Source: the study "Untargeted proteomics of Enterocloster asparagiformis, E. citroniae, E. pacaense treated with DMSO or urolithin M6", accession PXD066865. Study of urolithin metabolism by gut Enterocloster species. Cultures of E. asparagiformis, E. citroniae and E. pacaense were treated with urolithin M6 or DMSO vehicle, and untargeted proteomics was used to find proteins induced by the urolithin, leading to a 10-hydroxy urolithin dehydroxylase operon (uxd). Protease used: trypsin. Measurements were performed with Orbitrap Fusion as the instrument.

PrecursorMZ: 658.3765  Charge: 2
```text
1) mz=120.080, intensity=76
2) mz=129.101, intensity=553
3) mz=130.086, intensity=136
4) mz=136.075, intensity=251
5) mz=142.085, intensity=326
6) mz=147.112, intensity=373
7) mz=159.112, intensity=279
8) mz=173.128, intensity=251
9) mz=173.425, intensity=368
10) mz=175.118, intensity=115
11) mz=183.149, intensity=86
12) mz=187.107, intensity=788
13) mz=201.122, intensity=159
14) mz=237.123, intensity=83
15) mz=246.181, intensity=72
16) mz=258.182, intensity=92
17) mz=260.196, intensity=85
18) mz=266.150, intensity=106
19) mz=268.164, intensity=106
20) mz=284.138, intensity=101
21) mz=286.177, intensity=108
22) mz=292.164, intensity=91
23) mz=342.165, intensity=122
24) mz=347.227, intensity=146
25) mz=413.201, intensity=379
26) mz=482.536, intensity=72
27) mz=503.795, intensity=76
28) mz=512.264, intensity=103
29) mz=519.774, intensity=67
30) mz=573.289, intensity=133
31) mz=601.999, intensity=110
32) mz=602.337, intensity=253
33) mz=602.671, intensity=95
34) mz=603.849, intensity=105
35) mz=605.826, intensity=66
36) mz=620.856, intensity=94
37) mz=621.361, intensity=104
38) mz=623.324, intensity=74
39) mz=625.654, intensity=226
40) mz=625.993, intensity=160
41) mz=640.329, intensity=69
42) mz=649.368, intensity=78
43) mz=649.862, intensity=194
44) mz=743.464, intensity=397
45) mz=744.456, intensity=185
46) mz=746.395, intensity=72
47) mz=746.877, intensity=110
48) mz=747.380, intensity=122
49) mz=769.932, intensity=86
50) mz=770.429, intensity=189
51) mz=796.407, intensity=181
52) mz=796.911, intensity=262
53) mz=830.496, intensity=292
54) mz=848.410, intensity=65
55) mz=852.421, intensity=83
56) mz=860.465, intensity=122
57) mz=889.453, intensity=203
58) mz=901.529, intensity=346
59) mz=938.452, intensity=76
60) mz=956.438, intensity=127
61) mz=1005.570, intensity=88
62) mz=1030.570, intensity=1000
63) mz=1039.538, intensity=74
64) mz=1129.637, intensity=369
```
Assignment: K(cm)VEASPVTVSIK
ID confidence: 75%
Other candidates: something else 25%
What each peak is:
mz,ion
147.112,y1
260.196,y2
347.227,y3
743.464,y7
830.496,y8
901.529,y9
1030.570,y10
1129.637,y11
286.177,b2
573.289,b5
129.101,y1-H2O
130.086,y1-NH3
268.164,b2-H2O
1039.538,b10-NH3
519.774,b10-H2O++
159.112,a1
258.182,a2
649.368,prec-H2O++
649.862,prec-NH3++